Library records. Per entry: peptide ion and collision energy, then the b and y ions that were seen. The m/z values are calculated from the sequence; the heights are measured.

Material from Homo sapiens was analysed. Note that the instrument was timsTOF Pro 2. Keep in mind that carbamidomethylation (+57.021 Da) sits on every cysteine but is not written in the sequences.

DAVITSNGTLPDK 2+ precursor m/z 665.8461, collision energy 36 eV
286.140 = 720 <b3> / 359.193 = 999 <y3> / 472.277 = 826 <y4> / 500.271 = 653 <b5> /
573.324 = 240 <y5> / 630.346 = 317 <y6> / 744.389 = 778 <y7> / 831.421 = 749 <y8> /
932.468 = 922 <y9> / 1045.552 = 307 <y10> / 1144.621 = 346 <y11>

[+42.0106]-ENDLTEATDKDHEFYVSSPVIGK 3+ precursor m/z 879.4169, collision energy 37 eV
615.262 = 559 <b5> / 815.342 = 214 <b7> / 911.455 = 738 <y16++> / 1011.494 = 999 <y18++> /
1118.560 = 809 <y20++>

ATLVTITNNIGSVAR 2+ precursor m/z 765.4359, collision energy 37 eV
385.245 = 685 <b4> / 432.257 = 606 <y4> / 486.292 = 752 <b5> / 599.376 = 999 <b6> /
602.362 = 864 <y6> / 814.467 = 887 <b8> / 931.496 = 438 <y9> / 1041.594 = 225 <b10> /
1044.580 = 618 <y10> / 1145.627 = 943 <y11> / 1244.696 = 393 <y12>

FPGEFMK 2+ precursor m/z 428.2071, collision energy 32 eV
278.153 = 620 <y2> / 425.222 = 999 <y3> / 431.193 = 287 <b4> / 554.264 = 583 <y4> /
611.286 = 240 <y5> / 708.339 = 879 <y6>

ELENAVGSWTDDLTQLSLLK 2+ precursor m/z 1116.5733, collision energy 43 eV
573.397 = 794 <y5> / 656.325 = 640 <b6> / 701.456 = 999 <y6> / 802.503 = 128 <y7> /
986.458 = 781 <b9> / 1576.822 = 128 <y14>

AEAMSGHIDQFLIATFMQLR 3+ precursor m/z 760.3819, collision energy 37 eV
416.262 = 423 <y3> / 520.727 = 648 <b10++> / 547.302 = 370 <y4> / 594.261 = 814 <b11++> /
650.803 = 291 <b12++> / 684.277 = 331 <b7> / 694.370 = 417 <y5> / 741.892 = 648 <y12++> /
795.418 = 999 <y6> / 797.361 = 165 <b8> / 866.455 = 549 <y7> / 932.442 = 66 <b17++> /
979.539 = 992 <y8> / 1040.447 = 238 <b10> / 1092.623 = 192 <y9> / 1187.515 = 377 <b11> /
1300.599 = 265 <b12>

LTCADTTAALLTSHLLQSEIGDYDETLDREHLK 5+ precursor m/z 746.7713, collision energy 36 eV
375.170 = 762 <b3> / 397.256 = 721 <y3> / 399.217 = 196 <y6++> / 561.234 = 566 <b5> /
570.804 = 443 <y9++> / 662.281 = 505 <b6> / 709.849 = 741 <y11++> / 763.329 = 505 <b7> /
767.363 = 360 <y12++> / 785.401 = 453 <b15++> / 795.873 = 927 <y13++> / 797.426 = 309 <y6> /
852.415 = 999 <y14++> / 905.403 = 731 <b9> / 910.510 = 731 <y7> / 916.937 = 721 <y15++> /
960.453 = 679 <y16++> / 1011.558 = 700 <y8> / 1024.482 = 278 <y17++> / 1081.024 = 536 <y18++> /
1131.571 = 515 <b11> / 1137.566 = 268 <y19++> / 1140.601 = 515 <y9> / 1356.677 = 577 <y23++> /
1569.794 = 93 <b15>

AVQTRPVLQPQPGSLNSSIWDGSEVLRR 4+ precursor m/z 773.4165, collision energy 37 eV
433.266 = 447 <b8++> / 497.296 = 477 <b9++> / 609.851 = 545 <b11++> / 752.441 = 431 <b7> /
759.447 = 348 <y6> / 816.469 = 719 <y7> / 865.525 = 220 <b8> / 888.455 = 333 <y16++> /
936.982 = 999 <y17++> / 993.584 = 424 <b9> / 1049.537 = 795 <y19++>

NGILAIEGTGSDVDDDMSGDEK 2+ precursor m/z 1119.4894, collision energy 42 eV
285.156 = 910 <b3> / 398.240 = 999 <b4> / 448.204 = 241 <y4> / 469.277 = 473 <b5> /
535.236 = 660 <y5> / 582.361 = 490 <b6> / 666.276 = 722 <y6> / 711.404 = 455 <b7> /
768.425 = 187 <b8> / 781.303 = 285 <y7> / 896.330 = 535 <y8> / 1011.357 = 339 <y9> /
1013.526 = 419 <b11> / 1128.553 = 428 <b12> / 1312.484 = 161 <y12> / 1342.649 = 616 <b14> /
1369.506 = 490 <y13> / 1527.575 = 285 <y15> / 1656.618 = 758 <y16>

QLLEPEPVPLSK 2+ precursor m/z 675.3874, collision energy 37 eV
242.150 = 671 <b2> / 347.229 = 999 <y3> / 355.234 = 899 <b3> / 444.282 = 913 <y4> /
581.329 = 785 <b5> / 640.403 = 871 <y6> / 710.372 = 257 <b6> / 866.498 = 385 <y8> /
995.541 = 300 <y9> / 1203.662 = 785 <b11>

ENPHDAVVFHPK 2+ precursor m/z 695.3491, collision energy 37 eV
244.166 = 720 <y2> / 478.204 = 441 <b4> / 593.231 = 500 <b5> / 627.361 = 465 <y5> /
664.269 = 116 <b6> / 726.430 = 395 <y6> / 763.337 = 232 <b7> / 797.467 = 674 <y7> /
862.405 = 941 <b8> / 912.494 = 999 <y8> / 1049.553 = 674 <y9> / 1146.533 = 813 <b10> /
1146.605 = 523 <y10>